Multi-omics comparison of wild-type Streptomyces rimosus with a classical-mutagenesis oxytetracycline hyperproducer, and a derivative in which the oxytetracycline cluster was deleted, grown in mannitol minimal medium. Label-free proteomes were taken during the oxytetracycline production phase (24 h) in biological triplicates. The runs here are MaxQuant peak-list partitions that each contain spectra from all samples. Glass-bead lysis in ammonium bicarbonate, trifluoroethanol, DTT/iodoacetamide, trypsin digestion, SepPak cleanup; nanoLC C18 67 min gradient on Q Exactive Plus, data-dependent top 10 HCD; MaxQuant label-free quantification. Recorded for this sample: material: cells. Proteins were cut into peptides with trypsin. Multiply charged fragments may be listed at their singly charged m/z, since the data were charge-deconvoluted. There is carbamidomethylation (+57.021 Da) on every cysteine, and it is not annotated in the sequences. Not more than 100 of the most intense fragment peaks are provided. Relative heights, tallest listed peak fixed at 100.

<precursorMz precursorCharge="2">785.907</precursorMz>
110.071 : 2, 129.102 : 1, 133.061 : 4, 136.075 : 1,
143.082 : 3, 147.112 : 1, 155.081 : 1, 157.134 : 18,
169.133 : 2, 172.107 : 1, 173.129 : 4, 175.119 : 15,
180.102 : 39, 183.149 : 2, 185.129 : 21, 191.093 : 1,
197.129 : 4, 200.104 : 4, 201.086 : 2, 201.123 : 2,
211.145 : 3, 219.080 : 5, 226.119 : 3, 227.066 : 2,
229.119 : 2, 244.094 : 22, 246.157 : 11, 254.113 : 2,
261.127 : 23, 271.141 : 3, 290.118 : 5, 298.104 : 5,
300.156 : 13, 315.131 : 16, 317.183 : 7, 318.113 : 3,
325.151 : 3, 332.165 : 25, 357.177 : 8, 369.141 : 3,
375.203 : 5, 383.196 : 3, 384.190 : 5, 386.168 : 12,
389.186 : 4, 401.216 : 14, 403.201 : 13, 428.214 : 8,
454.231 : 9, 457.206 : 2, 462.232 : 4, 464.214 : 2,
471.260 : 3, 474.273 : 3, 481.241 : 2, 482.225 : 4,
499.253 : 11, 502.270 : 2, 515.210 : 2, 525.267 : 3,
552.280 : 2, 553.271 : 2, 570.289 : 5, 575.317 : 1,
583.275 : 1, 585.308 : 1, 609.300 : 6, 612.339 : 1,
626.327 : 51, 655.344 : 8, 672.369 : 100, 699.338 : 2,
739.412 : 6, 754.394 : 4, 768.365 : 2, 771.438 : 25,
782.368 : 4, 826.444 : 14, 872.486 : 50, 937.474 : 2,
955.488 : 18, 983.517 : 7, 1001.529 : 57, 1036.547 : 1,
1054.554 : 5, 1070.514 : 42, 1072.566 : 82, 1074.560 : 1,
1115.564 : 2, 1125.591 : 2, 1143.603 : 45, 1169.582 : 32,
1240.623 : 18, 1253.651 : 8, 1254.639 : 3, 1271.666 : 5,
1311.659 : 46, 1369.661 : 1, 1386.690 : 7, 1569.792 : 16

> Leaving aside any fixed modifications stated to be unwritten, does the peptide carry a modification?
Nope.

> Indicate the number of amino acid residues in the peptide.
Length: 15 residues.

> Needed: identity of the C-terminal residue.
Arginine, R.

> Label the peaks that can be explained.
ion	m/z
y1 +R	175.119
y2 +A	246.157
y3 +E	375.203
y4 +S	462.232
y5 +L	575.317
y6 +P	672.369
y7 +V	771.438
y8 +T	872.486
y9 +E	1001.529
y10 +A	1072.566
y11 +A	1143.603
y12 +Q	1271.666
y13 +D	1386.690
b2 +AL	185.129
b3 +D	300.156
b4 +Q	428.214
b5 +A	499.253
b6 +A	570.289
b7 +E	699.338
y6-NH3	655.344
y9-H2O	983.517
y10-H2O	1054.554
y11-H2O	1125.591
y12-H2O	1253.651
y12-NH3	1254.639
y13-NH3	1369.661
b5-H2O	481.241
b5-NH3	482.225
b6-H2O	552.280
b8-H2O	782.368
a2	157.134
a5	471.260
AA internal	143.082
VP-CO internal	169.133
QA-CO internal	172.107
TV-CO internal	173.129
PL-CO internal	183.149
VP internal	197.129
QA internal	200.104
AE internal	201.086
TV internal	201.123
PL internal	211.145
LD internal	229.119
DQ internal	244.094
QAA internal	271.141
DQA internal	315.131
LDQ internal	357.177
DQAA internal	386.168

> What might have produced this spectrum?
ALDQAAETVPLSEAR [99%]

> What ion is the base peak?
That peak, m/z 672.369, is y6: the last 6 residues (PLSEAR), charge 1+.

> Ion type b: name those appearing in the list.
b2, b3, b4, b5, b6 and b7.

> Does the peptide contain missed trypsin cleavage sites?
No, none.

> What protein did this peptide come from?
Guanosine-5'-triphosphate,3'-diphosphate pyrophosphatase (gppA1, A0ABY3Z4U9), residues 199 to 213.